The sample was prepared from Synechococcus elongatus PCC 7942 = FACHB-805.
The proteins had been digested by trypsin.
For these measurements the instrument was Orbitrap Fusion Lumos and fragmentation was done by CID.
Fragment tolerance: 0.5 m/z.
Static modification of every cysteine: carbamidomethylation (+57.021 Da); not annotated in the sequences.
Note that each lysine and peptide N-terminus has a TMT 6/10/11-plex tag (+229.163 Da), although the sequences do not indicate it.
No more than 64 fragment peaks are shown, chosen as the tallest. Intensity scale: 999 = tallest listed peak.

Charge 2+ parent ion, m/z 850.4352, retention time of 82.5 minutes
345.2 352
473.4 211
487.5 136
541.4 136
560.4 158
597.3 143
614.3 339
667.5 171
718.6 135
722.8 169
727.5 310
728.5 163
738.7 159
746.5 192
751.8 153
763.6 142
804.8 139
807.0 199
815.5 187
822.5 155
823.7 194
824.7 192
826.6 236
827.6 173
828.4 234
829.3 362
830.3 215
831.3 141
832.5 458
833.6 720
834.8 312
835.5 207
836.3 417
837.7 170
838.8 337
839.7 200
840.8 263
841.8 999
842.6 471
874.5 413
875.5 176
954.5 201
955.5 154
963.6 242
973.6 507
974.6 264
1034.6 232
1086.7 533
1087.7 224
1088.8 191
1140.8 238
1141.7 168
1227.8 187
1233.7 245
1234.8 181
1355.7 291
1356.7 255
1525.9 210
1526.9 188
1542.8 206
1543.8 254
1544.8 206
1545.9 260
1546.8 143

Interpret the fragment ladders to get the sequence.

A neutral mass of 1698.856 Da follows from the precursor at m/z 850.4352 with charge 2+.

With water plus a proton (19.018) as the starting point, the y ladder from the C-terminus reads:
y? 614.3: +595.3 = a gap (residues unknown)
y? 727.5: +113.2 = L/I
y? 826.6: +99.1 = V
y? 954.5: +127.9 = Q
y? 1140.8: +186.3 = W
y? 1227.8: +87.0 = S
y? 1355.7: +127.9 = Q
Last y ion to MH+: 344.2 = D with the terminal +229.16

With a proton (1.007) as the starting point, the b ladder from the N-terminus reads:
b1 345.2: +344.2 = D with the terminal +229.16
b2 473.4: +128.2 = Q
b3 560.4: +87.0 = S
b4 746.5: +186.1 = W
b5 874.5: +128.0 = Q
b6 973.6: +99.1 = V
b7 1086.7: +113.1 = L/I
b8 1233.7: +147.0 = F
b10 1525.9: +292.2 = a mass that would fit E + Y
Taking water and the last b ion from MH+ leaves 156.0 = R

Sequence with mass gaps: DQSWQVLF(292.2 Da)R. L = Leu or Ile.

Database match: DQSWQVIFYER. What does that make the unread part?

292.2 = YE (calculated 292.106)
Total: 1698.857 Da calculated, 1698.856 Da from the precursor.

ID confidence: almost certain
Fragment annotation:
- p-H2O++, 841.8
- b7+, 1086.7
- b6+, 973.6
- b5+, 874.5
- b1+, 345.2
- y4+, 614.3
- y5+, 727.5
- y10+, 1355.7
- b6+ isotope, 974.6
- y10+ isotope, 1356.7
- b8+, 1233.7
- y8+, 1140.8
- y6+, 826.6
- b7+ isotope, 1087.7
- b2+, 473.4
- b10+, 1525.9
- y7+, 954.5
- b4+, 746.5
- b10+ isotope, 1526.9
- y9+, 1227.8
- b8+ isotope, 1234.8
- b5+ isotope, 875.5
- y8+ isotope, 1141.7
- b3+, 560.4
- y4-NH3+, 597.3